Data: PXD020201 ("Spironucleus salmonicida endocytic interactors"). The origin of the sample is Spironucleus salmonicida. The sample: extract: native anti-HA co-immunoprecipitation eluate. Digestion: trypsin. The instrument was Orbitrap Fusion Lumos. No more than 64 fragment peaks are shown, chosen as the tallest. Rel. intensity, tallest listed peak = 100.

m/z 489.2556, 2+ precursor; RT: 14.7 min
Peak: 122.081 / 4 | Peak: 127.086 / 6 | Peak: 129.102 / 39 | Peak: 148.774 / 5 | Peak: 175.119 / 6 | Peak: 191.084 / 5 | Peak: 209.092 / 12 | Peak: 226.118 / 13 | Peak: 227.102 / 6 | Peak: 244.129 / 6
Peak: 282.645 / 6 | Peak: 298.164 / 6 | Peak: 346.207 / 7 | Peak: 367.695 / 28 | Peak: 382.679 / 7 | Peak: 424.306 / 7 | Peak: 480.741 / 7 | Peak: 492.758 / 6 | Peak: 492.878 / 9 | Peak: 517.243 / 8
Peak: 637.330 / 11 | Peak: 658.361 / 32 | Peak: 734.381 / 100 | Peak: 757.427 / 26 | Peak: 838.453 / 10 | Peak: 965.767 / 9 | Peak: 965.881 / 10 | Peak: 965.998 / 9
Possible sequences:
- KDPGFSGAAK - fairly confident, 90%
Molecular formula: C43H68N12O14
Precursor mass error: -1.2 ppm
Intensity explained: 57%
Protein match: UBX domain-containing protein 11 (SS50377_10210, V6M095)
Position in protein: 258-267
Assigned peaks:
346.21	y4
637.33	y7
734.38	y8
367.70	y8 2+
244.13	b2
129.10	y1-H2O
226.12	b2-H2O
227.10	b2-NH3
480.74	precursor-NH3 2+
517.24	int. PGFSGA